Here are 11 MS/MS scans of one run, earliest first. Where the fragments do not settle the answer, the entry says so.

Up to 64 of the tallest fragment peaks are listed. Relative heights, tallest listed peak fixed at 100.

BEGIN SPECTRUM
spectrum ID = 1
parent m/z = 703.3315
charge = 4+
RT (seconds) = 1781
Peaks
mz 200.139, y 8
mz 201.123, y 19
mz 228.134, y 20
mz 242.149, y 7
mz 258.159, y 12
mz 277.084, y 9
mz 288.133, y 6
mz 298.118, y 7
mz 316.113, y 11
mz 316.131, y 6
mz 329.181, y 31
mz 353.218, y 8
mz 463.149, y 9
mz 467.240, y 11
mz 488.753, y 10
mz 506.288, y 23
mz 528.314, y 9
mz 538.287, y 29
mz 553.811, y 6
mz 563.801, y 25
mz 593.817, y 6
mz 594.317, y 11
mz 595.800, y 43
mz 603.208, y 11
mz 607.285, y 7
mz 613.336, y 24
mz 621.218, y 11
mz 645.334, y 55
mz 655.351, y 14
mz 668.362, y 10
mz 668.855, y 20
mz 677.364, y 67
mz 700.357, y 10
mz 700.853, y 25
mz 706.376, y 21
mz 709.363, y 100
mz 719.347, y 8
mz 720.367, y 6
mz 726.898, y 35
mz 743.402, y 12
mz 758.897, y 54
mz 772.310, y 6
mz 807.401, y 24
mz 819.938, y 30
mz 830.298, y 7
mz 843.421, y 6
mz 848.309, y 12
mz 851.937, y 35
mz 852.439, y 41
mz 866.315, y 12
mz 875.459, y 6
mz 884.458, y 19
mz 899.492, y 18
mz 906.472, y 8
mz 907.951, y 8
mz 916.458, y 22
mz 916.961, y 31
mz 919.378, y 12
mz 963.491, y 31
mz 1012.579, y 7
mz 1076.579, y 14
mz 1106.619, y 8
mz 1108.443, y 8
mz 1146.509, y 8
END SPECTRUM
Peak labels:
719.35  y6
488.75  y8^2+ +TR
538.29  y9^2+ +V
595.80  y10^2+ +D
645.33  y11^2+ +V
709.36  y12^2+ +Q
758.90  y13^2+ +V
851.94  y14^2+ +W
916.46  y15^2+ +E
316.11  b3 +DAE
655.35  y6-64
506.29  y9-64^2+
563.80  y10-64^2+
613.34  y11-64^2+
677.36  y12-64^2+
700.36  y12-18^2+
700.85  y12-17^2+
726.90  y13-64^2+
819.94  y14-64^2+
843.42  y14-17^2+
884.46  y15-64^2+
907.95  y15-17^2+
852.44  y14^2+ M+1
916.96  y15^2+ M+1
Match: DAEMSATTGIEWVQVDVTRPVM(ox)SNR picked at isotope +2 - highly likely, 90%
Monoisotopic mass: 2807.3218 Da
Share of listed intensity explained: 61%
Bond coverage: 10 of 24
Species: Thermoclostridium stercorarium

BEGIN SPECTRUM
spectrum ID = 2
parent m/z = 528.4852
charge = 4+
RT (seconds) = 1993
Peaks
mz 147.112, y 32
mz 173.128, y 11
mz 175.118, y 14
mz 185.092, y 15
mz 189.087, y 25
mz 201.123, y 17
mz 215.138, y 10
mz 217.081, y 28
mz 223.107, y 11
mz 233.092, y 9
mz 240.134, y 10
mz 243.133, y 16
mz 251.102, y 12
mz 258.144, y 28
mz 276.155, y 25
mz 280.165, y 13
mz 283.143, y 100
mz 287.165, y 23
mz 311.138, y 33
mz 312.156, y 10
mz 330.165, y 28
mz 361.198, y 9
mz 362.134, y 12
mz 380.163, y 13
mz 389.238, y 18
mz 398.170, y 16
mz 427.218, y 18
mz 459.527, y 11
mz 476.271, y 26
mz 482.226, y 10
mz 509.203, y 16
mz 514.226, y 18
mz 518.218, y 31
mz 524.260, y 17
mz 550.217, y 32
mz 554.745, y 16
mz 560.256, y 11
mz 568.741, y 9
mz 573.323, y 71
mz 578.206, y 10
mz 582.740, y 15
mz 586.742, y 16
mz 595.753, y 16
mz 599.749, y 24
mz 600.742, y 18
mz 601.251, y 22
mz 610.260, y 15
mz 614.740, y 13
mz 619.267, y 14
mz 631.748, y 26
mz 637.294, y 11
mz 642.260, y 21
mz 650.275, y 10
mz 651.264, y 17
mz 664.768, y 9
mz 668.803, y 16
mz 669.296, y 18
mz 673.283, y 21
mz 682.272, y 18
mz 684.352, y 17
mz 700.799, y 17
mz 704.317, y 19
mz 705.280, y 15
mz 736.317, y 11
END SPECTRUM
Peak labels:
147.11  y1 +K
276.16  y2 +E
389.24  y3 +L
476.27  y4 +S
573.32  y5 +P
287.17  y5^2+
651.26  y11^2+
700.80  y12^2+ +V
736.32  y13^2+ +A
311.14  b2 +FY
398.17  b3 +S
258.14  y2-18
684.35  y6-18
619.27  y11-64^2+
642.26  y11-18^2+
668.80  y12-64^2+
704.32  y13-64^2+
380.16  b3-18
509.20  b4-18
283.14  a2
312.16  int(SEL-18)
330.17  int(SEL)
427.22  int(EPSL)
Match: FYSELAVEGLM(ox)DEPSLEK, carrying a calcium ion in place of two protons (+37.947 Da) at an undetermined site - highly likely, 90%
Species: Acetivibrio thermocellus

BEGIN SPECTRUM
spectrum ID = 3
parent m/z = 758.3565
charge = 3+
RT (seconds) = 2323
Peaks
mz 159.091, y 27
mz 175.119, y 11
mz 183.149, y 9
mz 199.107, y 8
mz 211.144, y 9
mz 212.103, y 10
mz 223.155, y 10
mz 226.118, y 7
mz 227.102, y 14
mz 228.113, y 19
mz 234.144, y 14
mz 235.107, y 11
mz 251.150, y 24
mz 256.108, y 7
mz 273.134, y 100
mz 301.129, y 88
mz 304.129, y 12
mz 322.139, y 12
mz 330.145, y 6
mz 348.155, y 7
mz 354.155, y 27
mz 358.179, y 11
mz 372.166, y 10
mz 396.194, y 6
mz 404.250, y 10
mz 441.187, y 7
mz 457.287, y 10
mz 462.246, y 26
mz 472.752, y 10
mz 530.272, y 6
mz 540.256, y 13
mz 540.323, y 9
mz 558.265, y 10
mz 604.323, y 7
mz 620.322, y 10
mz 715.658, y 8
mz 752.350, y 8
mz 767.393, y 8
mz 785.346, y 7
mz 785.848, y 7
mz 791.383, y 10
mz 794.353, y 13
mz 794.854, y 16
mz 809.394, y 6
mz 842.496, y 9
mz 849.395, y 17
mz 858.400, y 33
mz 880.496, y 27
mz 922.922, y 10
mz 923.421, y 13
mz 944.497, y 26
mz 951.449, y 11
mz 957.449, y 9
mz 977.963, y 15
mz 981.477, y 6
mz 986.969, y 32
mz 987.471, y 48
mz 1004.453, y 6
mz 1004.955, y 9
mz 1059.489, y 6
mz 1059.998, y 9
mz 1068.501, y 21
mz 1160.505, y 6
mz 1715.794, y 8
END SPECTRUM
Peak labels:
234.14  y2 +SK
404.25  y4 +GL
620.32  y6 +SE
767.39  y7 +F
1715.79  y16
858.40  y16^2+
951.45  y18^2+ +SV
986.97  y19^2+ +A
1068.50  y20^2+ +Y
301.13  b2 +HY
372.17  b3 +A
558.27  b5 +SV
849.40  y16-18^2+
977.96  y19-18^2+
1059.49  y20-18^2+
354.16  b3-18
441.19  b4-18
540.26  b5-18
273.13  a2
530.27  a5
752.35  p-18^3+
235.11  int(YA)
304.13  int(YAS-18)
322.14  int(YAS)
159.09  Imm-W
987.47  y19^2+ M+1
1060.00  y20-18^2+ M+1
Match: HYASVPGWASAEVIFSEGLSK and a calcium ion in place of two protons (+37.947 Da), position not fixed by the fragments - about even, 40%

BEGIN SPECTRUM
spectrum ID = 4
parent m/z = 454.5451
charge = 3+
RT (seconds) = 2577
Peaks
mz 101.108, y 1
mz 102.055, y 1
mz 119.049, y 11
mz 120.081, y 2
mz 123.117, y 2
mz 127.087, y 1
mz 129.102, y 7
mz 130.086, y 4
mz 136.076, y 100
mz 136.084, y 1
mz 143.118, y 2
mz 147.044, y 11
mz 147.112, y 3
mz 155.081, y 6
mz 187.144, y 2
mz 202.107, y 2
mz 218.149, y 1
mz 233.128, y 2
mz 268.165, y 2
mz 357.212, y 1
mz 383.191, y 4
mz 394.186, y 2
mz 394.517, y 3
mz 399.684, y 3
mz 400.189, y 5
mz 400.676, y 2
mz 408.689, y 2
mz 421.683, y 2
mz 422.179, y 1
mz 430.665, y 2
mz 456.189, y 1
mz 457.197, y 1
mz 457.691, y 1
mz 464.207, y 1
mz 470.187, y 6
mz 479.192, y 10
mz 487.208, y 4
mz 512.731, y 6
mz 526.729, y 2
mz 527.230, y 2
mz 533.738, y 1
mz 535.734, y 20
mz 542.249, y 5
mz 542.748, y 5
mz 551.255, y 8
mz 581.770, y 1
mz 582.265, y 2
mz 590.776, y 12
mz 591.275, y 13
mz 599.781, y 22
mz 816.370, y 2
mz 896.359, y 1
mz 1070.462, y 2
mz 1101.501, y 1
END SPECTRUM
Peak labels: no ion series assigned
Match: unidentified

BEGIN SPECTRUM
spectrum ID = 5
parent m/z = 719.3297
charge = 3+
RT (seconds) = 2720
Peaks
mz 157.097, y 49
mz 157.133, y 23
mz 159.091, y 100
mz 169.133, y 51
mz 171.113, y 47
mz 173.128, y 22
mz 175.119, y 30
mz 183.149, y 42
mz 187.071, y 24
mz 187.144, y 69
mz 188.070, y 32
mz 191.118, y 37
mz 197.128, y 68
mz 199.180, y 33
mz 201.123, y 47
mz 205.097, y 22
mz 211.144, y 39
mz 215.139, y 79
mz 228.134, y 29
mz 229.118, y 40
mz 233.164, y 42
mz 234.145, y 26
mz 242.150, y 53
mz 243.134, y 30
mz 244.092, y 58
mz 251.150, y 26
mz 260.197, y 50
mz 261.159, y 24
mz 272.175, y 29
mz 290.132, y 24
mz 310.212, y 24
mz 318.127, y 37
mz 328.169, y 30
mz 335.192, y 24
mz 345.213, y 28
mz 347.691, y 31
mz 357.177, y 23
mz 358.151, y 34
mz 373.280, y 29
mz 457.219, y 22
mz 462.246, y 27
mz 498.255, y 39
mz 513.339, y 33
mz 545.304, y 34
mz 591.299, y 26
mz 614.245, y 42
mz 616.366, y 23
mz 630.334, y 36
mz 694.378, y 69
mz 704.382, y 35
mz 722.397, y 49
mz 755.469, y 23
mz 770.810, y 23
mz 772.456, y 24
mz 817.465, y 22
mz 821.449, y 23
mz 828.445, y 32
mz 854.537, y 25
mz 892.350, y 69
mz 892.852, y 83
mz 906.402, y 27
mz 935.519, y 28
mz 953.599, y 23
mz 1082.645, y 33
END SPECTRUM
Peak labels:
260.20  y2 +LK
373.28  y3 +L
187.14  y3^2+
616.37  y5 +QD
828.45  y7 +PD
215.14  b2 +LT
197.13  b2-18
328.17  b3-18
357.18  int(QDL)
159.09  Imm-W
Match: LTMWIMPNSDTPDQDLLK plus a calcium ion in place of two protons (+37.947 Da), site not determined - about even, 40%

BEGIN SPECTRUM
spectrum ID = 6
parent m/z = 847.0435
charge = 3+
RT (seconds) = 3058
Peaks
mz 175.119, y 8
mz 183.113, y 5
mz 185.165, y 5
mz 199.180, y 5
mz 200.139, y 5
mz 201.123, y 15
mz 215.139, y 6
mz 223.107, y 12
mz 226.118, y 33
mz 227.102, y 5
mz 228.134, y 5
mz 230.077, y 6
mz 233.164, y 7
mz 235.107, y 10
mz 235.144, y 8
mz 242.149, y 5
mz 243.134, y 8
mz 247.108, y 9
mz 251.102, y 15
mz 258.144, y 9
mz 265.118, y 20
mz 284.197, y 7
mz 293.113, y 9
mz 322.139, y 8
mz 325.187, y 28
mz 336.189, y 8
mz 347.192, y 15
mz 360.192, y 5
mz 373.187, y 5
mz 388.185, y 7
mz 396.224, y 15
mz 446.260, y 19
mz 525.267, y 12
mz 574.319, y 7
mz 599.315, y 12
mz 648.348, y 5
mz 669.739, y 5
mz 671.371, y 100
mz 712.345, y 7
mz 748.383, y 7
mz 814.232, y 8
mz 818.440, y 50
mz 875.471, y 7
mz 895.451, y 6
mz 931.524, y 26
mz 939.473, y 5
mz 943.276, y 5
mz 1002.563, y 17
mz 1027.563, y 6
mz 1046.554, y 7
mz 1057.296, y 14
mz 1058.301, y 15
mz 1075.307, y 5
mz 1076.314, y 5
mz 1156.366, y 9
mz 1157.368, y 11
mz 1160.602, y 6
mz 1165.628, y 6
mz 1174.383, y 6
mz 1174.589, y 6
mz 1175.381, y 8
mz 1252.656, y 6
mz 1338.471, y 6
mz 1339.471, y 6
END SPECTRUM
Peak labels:
347.19  y3 +AEK
446.26  y4 +V
574.32  y5 +Q
671.37  y6 +P
336.19  y6^2+
818.44  y7 +F
931.52  y8 +L
1002.56  y9 +A
1165.63  y10 +Y
1252.66  y11 +S
293.11  b2 +EY
1075.31  b8
1174.38  b9 +V
258.14  y2-18
388.19  b3-18
1057.30  b8-18
1156.37  b9-18
265.12  a2
183.11  int(LS-18)
200.14  int(QV-28)
201.12  int(LS)
223.11  int(SY-28)
226.12  int(PQ)
228.13  int(QV)
235.11  int(YA)
251.10  int(SY)
322.14  int(SYA)
325.19  int(PQV)
373.19  int(FPQ)
396.22  int(PQVA)
525.27  int(PQVAE)
1058.30  b8-18 M+1
1076.31  b8 M+1
1157.37  b9-18 M+1
1175.38  b9 M+1
Match: EYLEQDEDVLSYALFPQVAEK with an iron(III) ion in place of three protons (+52.911 Da); the site is not settled - highly likely, 90%
Species: Acetivibrio thermocellus

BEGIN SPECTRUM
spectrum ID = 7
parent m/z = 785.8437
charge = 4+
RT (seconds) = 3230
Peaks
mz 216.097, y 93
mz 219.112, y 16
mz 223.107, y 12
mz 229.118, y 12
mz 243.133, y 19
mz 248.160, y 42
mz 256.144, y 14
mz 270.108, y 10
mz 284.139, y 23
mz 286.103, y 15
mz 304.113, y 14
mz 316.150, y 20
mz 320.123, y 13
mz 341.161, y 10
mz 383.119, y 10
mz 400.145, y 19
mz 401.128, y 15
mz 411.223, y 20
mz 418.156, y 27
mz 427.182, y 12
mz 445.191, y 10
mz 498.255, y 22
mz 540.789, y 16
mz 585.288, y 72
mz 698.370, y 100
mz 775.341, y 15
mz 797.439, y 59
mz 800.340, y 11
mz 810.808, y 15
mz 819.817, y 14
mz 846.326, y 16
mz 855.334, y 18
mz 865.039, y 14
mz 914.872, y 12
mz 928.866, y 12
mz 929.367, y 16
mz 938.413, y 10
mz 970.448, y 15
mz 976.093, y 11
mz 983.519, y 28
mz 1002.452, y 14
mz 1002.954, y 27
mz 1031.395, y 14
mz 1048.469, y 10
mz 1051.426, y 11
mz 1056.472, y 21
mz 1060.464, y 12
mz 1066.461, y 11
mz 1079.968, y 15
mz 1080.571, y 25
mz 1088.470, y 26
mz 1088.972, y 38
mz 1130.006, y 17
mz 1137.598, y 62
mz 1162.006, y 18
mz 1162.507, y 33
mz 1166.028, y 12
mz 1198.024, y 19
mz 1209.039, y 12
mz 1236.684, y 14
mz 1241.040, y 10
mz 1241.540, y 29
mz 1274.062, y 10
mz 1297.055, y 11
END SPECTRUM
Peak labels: no ion series assigned
Match: unassigned

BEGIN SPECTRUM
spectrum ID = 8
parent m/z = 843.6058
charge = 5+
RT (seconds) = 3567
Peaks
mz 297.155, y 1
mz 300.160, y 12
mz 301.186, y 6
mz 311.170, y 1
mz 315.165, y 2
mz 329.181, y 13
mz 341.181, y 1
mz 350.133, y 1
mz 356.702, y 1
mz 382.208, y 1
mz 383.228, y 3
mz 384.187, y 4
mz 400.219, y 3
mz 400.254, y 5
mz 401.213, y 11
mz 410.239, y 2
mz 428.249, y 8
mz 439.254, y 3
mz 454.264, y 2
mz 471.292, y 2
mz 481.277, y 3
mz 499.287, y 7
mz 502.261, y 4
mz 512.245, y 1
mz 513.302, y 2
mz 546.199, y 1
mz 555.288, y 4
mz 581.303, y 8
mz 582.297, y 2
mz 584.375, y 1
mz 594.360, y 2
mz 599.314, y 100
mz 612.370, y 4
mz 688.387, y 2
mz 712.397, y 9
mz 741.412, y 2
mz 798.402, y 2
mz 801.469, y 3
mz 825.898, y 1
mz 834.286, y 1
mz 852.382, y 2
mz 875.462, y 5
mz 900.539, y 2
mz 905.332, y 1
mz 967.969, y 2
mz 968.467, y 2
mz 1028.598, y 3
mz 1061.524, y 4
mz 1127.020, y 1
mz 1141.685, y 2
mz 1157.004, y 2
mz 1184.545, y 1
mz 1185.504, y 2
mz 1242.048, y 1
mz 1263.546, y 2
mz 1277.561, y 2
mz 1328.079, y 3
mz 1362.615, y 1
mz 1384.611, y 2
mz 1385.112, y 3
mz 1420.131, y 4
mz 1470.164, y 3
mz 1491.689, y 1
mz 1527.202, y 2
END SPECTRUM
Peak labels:
401.21  y3 +PER
502.26  y4 +T
599.31  y5 +P
300.16  y5^2+
712.40  y6 +I
356.70  y6^2+
875.46  y7 +Y
329.18  b4
384.19  y3-17
581.30  y5-18
311.17  b4-18
301.19  a4
400.22  int(SALQ)
439.25  int(PILD)
Match: GSALQALEC(cam)DSNDPNHPAYKPILDLMDAVDSYIPTPER picked at isotope +1 - about even, 55%

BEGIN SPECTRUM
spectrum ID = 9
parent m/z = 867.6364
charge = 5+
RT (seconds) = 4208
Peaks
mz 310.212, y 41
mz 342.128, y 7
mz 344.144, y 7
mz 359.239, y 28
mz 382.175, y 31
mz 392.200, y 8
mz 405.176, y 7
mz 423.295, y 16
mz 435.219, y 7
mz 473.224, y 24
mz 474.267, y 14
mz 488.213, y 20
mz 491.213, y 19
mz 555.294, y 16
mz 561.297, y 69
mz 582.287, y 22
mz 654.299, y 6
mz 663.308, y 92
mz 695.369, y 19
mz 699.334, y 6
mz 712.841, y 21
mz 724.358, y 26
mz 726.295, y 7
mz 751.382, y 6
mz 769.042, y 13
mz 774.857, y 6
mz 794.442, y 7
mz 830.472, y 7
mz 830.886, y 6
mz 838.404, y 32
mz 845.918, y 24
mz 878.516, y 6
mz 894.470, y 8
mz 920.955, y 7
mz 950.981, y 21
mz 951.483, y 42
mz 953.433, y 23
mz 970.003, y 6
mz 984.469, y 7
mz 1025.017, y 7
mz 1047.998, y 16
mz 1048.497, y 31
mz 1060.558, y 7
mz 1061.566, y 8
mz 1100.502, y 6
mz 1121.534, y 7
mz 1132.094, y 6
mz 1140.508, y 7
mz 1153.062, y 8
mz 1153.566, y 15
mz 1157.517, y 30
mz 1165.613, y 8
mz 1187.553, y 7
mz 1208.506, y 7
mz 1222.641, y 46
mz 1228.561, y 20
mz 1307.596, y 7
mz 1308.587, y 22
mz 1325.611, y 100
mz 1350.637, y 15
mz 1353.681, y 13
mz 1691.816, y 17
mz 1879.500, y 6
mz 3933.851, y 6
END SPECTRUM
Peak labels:
359.24  y3 +ALR
474.27  y4 +D
561.30  y5 +S
724.36  y6 +Y
838.40  y7 +N
953.43  y8 +D
1100.50  y9 +F
1157.52  y10 +G
1228.56  y11 +A
1325.61  y12 +P
663.31  y12^2+
712.84  y13^2+ +V
310.21  b3 +VLP
423.30  b4 +I
878.52  b8
1307.60  y12-18
1308.59  y12-17
654.30  y12-18^2+
392.20  int(FMI)
405.18  int(FQE)
488.21  int(PAGFD)
555.29  int(PLMNV)
Match: VLPIPLMNVINGGVHADSGLDFQEFMIVPAGFDNYSDALR picked at isotope +2 - about even, 60%; VLPIPLMNVIN(deam)GGVHADSGLDFQEFMIVPAGFDNYSDALR picked at isotope +1 - less likely, 30%
The 1 Da shift has two readings: isotope or deamidation.
Species: Coprothermobacter proteolyticus

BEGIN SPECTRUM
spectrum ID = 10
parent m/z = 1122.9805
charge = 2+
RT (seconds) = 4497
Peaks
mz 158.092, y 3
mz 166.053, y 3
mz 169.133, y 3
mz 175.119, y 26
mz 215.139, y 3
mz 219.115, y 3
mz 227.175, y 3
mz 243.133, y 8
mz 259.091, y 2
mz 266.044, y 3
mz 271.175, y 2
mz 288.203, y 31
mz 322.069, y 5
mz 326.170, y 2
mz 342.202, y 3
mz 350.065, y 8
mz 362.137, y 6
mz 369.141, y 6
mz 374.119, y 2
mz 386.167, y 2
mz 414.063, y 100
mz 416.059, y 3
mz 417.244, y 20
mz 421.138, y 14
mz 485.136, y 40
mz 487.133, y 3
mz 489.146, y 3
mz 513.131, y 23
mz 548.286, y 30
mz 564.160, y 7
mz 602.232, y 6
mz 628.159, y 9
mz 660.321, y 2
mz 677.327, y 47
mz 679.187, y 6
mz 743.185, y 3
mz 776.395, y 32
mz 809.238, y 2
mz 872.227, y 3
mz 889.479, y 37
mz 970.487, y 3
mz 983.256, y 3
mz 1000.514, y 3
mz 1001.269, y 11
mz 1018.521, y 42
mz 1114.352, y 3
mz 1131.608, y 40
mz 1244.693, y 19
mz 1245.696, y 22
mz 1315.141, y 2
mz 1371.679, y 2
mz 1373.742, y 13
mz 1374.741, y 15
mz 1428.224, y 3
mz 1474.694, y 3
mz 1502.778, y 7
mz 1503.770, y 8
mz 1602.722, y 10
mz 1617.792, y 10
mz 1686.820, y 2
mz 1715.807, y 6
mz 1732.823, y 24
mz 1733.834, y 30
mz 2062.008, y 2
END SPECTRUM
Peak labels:
175.12  y1 +R
288.20  y2 +I
417.24  y3 +E
548.29  y4 +M
677.33  y5 +E
776.40  y6 +V
889.48  y7 +L
1018.52  y8 +E
1131.61  y9 +L
1244.69  y10 +L
1373.74  y11 +E
1502.78  y12 +E
1617.79  y13 +D
1732.82  y14 +D
414.06  b3 +C(triox)DM(ox)
513.13  b4 +V
628.16  b5 +D
743.19  b6 +D
872.23  b7 +E
1001.27  b8 +E
1114.35  b9 +L
158.09  y1-17
271.18  y2-17
1000.51  y8-18
1715.81  y14-17
350.07  b3-64
564.16  b5-64
679.19  b6-64
983.26  b8-18
485.14  a4
215.14  int(EL-28)
227.18  int(LL)
243.13  int(EL)
259.09  int(EE)
342.20  int(ELV)
362.14  int(DM(ox)V)
374.12  int(DEE)
489.15  int(DDEE)
1245.70  y10 M+1
1374.74  y11 M+1
1503.77  y12 M+1
1733.83  y14 M+1
Match: C(triox)DM(ox)VDDEELLELVEMEIR - highly likely, 85%
Monoisotopic mass: 2243.9484 Da
Share of listed intensity explained: 89%
Bond coverage: 15 of 17
Species: Acetivibrio thermocellus

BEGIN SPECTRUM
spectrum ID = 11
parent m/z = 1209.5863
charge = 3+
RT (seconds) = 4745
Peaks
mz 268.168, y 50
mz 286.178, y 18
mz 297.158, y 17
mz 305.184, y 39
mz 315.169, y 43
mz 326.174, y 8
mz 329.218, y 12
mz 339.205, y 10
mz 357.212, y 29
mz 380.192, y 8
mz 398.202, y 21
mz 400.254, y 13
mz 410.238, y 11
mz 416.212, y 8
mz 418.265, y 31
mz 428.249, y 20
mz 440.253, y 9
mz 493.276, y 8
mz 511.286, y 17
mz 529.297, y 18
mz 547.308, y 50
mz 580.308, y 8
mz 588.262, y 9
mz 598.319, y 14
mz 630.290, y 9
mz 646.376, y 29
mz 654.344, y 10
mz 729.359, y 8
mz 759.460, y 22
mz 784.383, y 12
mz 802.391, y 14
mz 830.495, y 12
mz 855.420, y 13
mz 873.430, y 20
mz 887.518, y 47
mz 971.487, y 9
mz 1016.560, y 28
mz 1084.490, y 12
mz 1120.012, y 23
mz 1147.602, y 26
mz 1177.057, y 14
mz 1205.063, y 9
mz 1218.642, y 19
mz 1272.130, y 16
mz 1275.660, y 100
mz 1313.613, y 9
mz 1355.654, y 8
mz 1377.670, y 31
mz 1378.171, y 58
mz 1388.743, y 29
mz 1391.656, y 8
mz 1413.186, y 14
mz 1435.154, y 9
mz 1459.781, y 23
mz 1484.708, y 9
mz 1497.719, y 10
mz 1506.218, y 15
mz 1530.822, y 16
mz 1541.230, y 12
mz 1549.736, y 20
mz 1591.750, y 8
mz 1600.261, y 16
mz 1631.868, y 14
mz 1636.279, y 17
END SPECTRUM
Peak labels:
305.18  y3 +TGK
418.27  y4 +L
547.31  y5 +E
646.38  y6 +V
759.46  y7 +L
830.50  y8 +A
887.52  y9 +G
1016.56  y10 +E
1147.60  y11 +M
1218.64  y12 +A
1275.66  y13 +G
1388.74  y14 +I
1459.78  y15 +A
1530.82  y16 +A
1631.87  y17 +T
1377.67  y27^2+
1413.19  y28^2+ +A
1506.22  y30^2+ +GE
1549.74  y31^2+ +S
1600.26  y32^2+ +T
286.18  b3 +ITA
357.21  b4 +A
428.25  b5 +A
529.30  b6 +T
802.39  b9 +SGE
873.43  b10 +A
400.25  y4-18
1541.23  y31-17^2+
1591.75  y32-17^2+
268.17  b3-18
339.21  b4-18
410.24  b5-18
511.29  b6-18
598.32  b7-18
784.38  b9-18
855.42  b10-18
329.22  a4
1378.17  y27^2+ M+1
Match: ITAAATSGEAPDITQVGSTWTAAIGAMEGALVELTGK, carrying a calcium ion in place of two protons (+37.947 Da) at an undetermined site - highly likely, 90%
Species: Acetivibrio thermocellus

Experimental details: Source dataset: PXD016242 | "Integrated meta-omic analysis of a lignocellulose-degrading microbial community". Sample details: organism: SEM1b microbial consortium (Ruminiclostridium thermocellum, Coprothermobacter proteolyticus, Methanothermobacter thermautotrophicus and others); material: cells from culture; medium: spruce cellulose medium; time: 18 h. Enzyme: trypsin. Spectra from Q Exactive, fragmentation method HCD.